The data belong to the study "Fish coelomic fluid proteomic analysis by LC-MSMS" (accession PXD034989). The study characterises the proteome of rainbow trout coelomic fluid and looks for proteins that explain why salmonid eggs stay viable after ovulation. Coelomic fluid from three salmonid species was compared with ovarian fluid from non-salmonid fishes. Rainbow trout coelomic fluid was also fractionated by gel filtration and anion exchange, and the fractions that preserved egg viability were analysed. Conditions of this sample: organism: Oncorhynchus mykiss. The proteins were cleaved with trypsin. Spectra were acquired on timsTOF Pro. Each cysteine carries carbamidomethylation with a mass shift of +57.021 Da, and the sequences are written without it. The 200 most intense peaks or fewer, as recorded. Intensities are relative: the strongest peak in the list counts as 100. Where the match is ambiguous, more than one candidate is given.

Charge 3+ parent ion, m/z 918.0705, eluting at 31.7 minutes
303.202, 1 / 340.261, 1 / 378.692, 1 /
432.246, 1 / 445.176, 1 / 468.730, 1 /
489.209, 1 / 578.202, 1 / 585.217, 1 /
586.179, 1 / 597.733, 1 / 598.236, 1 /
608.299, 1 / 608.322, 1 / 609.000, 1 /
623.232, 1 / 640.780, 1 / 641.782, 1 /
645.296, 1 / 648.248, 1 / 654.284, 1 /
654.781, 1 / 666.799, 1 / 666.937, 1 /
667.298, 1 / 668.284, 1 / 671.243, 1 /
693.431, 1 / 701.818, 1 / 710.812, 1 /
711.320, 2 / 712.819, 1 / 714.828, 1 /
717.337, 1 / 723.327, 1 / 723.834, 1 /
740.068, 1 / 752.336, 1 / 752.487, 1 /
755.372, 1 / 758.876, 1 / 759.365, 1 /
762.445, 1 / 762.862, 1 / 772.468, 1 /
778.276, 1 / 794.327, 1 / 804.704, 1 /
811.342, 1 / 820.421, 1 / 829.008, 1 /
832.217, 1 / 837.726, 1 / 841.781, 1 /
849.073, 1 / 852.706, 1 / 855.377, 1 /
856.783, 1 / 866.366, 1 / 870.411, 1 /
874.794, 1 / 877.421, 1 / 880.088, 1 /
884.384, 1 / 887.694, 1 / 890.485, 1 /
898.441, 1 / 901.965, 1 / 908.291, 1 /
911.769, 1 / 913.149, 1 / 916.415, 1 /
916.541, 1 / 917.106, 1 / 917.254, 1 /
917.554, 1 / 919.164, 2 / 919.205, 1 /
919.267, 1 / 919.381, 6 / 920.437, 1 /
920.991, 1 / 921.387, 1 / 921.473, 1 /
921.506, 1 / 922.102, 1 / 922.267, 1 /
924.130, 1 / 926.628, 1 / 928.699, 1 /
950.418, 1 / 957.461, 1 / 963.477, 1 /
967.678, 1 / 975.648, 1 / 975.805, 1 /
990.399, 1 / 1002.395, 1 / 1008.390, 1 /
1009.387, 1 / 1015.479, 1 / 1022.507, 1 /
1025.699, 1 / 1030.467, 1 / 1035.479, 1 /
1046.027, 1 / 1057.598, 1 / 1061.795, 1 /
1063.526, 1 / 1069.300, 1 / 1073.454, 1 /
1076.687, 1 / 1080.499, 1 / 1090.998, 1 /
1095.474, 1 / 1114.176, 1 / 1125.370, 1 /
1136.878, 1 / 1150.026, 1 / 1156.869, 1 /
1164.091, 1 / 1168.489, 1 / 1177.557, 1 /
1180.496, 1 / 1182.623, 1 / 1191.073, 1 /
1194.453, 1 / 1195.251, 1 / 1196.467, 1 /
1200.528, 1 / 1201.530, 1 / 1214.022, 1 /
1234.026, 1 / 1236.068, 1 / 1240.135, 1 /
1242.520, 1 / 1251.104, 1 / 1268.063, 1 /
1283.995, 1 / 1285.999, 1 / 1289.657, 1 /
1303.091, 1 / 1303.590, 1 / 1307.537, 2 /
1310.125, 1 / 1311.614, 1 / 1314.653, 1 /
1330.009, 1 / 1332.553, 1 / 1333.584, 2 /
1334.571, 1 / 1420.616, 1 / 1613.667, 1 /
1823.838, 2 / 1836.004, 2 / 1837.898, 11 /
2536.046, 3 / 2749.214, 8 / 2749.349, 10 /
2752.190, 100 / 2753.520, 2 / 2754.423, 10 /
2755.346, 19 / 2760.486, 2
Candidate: MDREETMDWILPSDYDHAEAEAK
How sure: low
Alternative assignments: n/a
Measured neutral mass: 2751.190 Da
Peaks accounted for:
ion	m/z
b9++	597.733
b10++	654.284
b10++ 13C	654.781
y12++	666.799
y12++ 13C	667.298
b11-H2O++	701.818
b11++	710.812
y13-NH3++	714.828
y13++	723.327
y13++ 13C	723.834
y7+	755.372
y8+	870.411
b16-H2O++	990.399
b8+	1008.390
b9+	1194.453
b10+	1307.537
y12+	1332.553
b11+	1420.616
p+	2752.190